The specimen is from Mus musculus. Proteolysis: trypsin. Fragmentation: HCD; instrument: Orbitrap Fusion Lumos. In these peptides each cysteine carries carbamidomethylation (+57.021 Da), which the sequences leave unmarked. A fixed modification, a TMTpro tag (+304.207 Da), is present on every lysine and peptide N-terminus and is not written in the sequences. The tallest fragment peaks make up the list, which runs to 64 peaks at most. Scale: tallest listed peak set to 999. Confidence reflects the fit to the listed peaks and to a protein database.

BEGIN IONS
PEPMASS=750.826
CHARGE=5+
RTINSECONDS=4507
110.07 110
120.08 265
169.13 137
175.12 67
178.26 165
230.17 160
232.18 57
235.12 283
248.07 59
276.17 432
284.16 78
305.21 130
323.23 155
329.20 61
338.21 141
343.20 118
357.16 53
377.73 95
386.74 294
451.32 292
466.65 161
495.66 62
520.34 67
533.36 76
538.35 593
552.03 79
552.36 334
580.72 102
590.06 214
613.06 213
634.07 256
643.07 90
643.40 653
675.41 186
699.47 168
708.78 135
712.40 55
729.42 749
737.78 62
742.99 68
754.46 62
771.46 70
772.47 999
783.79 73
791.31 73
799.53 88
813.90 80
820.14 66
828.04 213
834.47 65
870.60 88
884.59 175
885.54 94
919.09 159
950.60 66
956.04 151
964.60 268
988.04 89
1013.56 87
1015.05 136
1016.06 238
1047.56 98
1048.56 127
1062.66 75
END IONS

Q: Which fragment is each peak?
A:
451.32  y1 +K
538.35  y2 +S
675.41  y3 +H
338.21  y3(2+)
772.47  y4 +P
386.74  y4(2+)
885.54  y5 +I
813.90  y11(2+)
699.47  b4(2+)
466.65  b4(3+)
742.99  b5(2+) +S
495.66  b5(3+)
799.53  b6(2+) +L
533.36  b6(3+)
828.04  b7(2+) +G
552.36  b7(3+)
884.59  b8(2+) +L
590.06  b8(3+)
964.60  b9(2+) +C
643.40  b9(3+)
1062.66  b11(2+) +PV
708.78  b11(3+)
737.78  b12(3+) +S
820.14  b14(3+) +CS
520.34  y2-H2O
329.20  y3-H2O(2+)
754.46  y4-H2O
377.73  y4-H2O(2+)
235.12  internal-PH
248.07  internal-SC
284.16  internal-PVS
357.16  internal-CPV
110.07  H immonium
120.08  F immonium
305.21  whole tag

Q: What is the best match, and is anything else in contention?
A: KKLDSLGLCPVSCSMEFIPHSK
Confidence: 99%

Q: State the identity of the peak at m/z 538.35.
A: The peak at m/z 538.35 comes from y2, that is, the last 2 residues (SK), charge 1+.

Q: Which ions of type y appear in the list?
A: y1, y2, y3, y4, y5 and y11.